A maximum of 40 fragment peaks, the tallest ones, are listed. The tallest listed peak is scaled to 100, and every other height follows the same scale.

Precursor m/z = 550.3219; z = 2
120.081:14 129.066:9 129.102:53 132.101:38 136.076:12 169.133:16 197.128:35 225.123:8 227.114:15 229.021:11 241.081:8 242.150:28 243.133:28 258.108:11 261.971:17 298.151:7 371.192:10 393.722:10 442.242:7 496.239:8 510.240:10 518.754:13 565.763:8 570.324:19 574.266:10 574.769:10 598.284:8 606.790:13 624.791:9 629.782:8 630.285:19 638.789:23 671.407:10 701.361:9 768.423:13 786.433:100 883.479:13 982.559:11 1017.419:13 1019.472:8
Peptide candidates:
#1 KLSLTQDPVV (fairly confident)
Monoisotopic mass: 1098.6285 Da | Precursor error: +0.7 ppm | Intensity explained: 24% | Protein's organism: Homo sapiens | Precursor neutral mass: 1098.629 Da
What each peak is: 393.72: b7++, 442.24: b8++, 671.41: b6+, 768.42: b7-H2O+, 786.43: b7+, 883.48: b8+, 982.56: b9+

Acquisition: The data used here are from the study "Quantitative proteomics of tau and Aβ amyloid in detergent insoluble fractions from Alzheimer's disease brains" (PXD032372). This sample is of Homo sapiens origin. Experimental condition: material: frontal cortex; clinical group: Alzheimer's disease. Cleavage enzyme: Lys-N. Mass spectrometer Orbitrap Eclipse, fragmentation HCD.